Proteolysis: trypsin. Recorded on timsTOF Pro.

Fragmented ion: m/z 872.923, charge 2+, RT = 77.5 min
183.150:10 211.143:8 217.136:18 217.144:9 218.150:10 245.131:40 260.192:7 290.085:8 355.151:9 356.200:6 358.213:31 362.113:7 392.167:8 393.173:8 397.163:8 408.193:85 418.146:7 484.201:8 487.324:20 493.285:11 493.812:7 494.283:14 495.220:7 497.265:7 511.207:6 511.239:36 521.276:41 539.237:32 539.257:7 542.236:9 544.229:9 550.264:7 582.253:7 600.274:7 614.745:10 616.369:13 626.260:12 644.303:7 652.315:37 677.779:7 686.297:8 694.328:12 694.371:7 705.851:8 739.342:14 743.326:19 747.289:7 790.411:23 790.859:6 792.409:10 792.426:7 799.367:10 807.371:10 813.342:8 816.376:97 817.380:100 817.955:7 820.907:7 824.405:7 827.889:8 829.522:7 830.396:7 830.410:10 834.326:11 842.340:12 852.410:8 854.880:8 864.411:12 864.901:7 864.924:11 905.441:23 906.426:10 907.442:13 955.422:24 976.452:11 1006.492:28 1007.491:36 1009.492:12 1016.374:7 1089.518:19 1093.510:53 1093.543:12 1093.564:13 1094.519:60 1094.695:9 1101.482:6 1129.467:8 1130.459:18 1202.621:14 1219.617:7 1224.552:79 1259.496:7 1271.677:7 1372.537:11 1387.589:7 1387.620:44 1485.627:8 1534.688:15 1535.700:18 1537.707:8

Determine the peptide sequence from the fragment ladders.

Precursor (2+) at m/z 872.923: neutral mass 1743.831 Da.

y ions in order from the C-terminus, measured from water plus a proton (19.018):
y2 260.192: +241.174 = maybe K + L/I; order not shown
y4 487.324: +227.132 = maybe A + R, or L/I + N, or Q + V; order not shown
y5 616.369: +129.045 = E
y6 790.411: +174.042 = C(+71.04)
y7 905.441: +115.030 = D
y8 1006.492: +101.051 = T
y9 1093.510: +87.018 = S
y10 1224.552: +131.042 = M
y11 1387.620: +163.068 = Y
y12 1534.688: +147.068 = F
Between the last y ion and the whole peptide (MH+): 210.15 = maybe L/I + P; order not shown

b ladder, read from the N-terminal end, beginning with a proton (1.007):
b2 211.143: +210.136 = maybe L/I + P; order not shown
b3 358.213: +147.070 = F
b4 521.276: +163.063 = Y
b5 652.315: +131.039 = M
b6 739.342: +87.027 = S
b8 955.422: +216.080 = maybe D + T, or E + S; order not shown
b9 1129.467: +174.045 = C(+71.04)
b11 1372.537: +243.070 = maybe D + Q, or E + N; order not shown
b12 1485.627: +113.090 = L/I
Remaining mass between the last b ion and MH+ - H2O: 241.20 = residues left unassigned

Given the precursor mass, the b ion at 1372.537 and the y ion at 487.324 break bonds that are 114.02 apart: N

These steps get as far as [210.136 Da]FYMSTDC[Propionamide]ENL[241.174 Da], leaving the gaps open. Any L could be I.

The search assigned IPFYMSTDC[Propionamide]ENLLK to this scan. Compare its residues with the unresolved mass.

IP accounts for the 210.136 gap (calc. 210.137).
LK accounts for the 241.174 gap (calc. 241.179).
Peptide mass: 1743.821 Da (calculated).

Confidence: 0.99
Peaks accounted for:
- y2+, 260.192
- y4+, 487.324
- y5+, 616.369
- y6+, 790.411
- y7+, 905.441
- y8+, 1006.492
- y9+, 1093.510
- y10+, 1224.552
- y11+, 1387.620
- y11++, 694.328
- y12+, 1534.688
- y13++, 816.376
- b2+, 211.143
- b3+, 358.213
- b4+, 521.276
- b5+, 652.315
- b6+, 739.342
- b8+, 955.422
- b9+, 1129.467
- b11+, 1372.537
- b12+, 1485.627
- y13-H2O++, 807.371
- a2+, 183.150
- prec-NH3++, 864.411
- internal-PFY, 408.193
- internal-PFYMS, 626.260
- y9+ isotope, 1094.519
- y12+ isotope, 1535.700